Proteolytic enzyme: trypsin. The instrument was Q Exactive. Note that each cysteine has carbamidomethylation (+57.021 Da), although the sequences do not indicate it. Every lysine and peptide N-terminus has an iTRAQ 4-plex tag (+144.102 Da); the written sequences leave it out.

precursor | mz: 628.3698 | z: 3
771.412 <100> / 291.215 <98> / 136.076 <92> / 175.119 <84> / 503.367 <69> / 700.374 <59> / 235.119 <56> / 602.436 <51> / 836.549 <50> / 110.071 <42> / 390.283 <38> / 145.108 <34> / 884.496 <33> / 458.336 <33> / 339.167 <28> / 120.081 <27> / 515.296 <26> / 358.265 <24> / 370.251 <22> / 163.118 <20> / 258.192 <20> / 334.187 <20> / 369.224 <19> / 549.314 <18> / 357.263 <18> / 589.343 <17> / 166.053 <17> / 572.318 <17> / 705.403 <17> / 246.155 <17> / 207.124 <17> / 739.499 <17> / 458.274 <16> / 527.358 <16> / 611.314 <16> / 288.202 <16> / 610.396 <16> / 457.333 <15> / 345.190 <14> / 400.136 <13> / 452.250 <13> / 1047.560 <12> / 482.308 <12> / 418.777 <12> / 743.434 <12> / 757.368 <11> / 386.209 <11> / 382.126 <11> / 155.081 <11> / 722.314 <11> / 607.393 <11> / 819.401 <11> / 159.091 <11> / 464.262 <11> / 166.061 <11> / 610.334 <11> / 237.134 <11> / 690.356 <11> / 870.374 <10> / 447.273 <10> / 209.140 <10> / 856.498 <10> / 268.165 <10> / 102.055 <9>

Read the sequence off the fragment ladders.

Given a precursor m/z of 628.3698 and a charge of 3+, the neutral mass equals 1882.088 Da.

The y series is read from the C-terminus and starts from water plus a proton (19.018):
y1 291.215: +272.197 = K(+144.10)
y2 390.283: +99.068 = V
y3 503.367: +113.084 = L/I
y4 602.436: +99.069 = V
y5 739.499: +137.063 = H
y6 836.549: +97.050 = P
Spacing between the final y ion and MH+: 1046.55 = a gap of unknown composition

b ions, from the N-terminus, starting at a proton (1.007):
b2 345.190: +344.183 = a gap that could be A + E, after taking off the terminal +144.10
b3 458.274: +113.084 = L/I
b4 515.296: +57.022 = G
b5 572.318: +57.022 = G
b6 700.374: +128.056 = Q
b7 771.412: +71.038 = A
b8 884.496: +113.084 = L/I
b9 1047.560: +163.064 = Y

So far the sequence reads [gap 344.183]LGGQALYPHVLVK, with masses in place of the unread parts. I and L are not distinguished.

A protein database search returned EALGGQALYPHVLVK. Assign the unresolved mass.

The gap of 344.183 is [+144.1021]-EA, calculated 344.182.
Total: 1882.092 Da calculated, 1882.088 Da from the precursor.

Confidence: secure, 99%
Labelled peaks:
m/z 291.22: y(1)
m/z 390.28: y(2)
m/z 503.37: y(3)
m/z 602.44: y(4)
m/z 739.50: y(5)
m/z 370.25: y(5)++
m/z 836.55: y(6)
m/z 418.78: y(6)++
m/z 345.19: b(2)
m/z 458.27: b(3)
m/z 515.30: b(4)
m/z 572.32: b(5)
m/z 700.37: b(6)
m/z 771.41: b(7)
m/z 884.50: b(8)
m/z 1047.56: b(9)
m/z 246.16: a(1)
m/z 856.50: a(8)
m/z 207.12: PH-CO internal
m/z 209.14: HV-CO internal
m/z 235.12: PH internal
m/z 237.13: HV internal
m/z 334.19: PHV internal
m/z 447.27: PHVL internal
m/z 102.06: imm E
m/z 110.07: imm H
m/z 136.08: imm Y
m/z 145.11: cleaved tag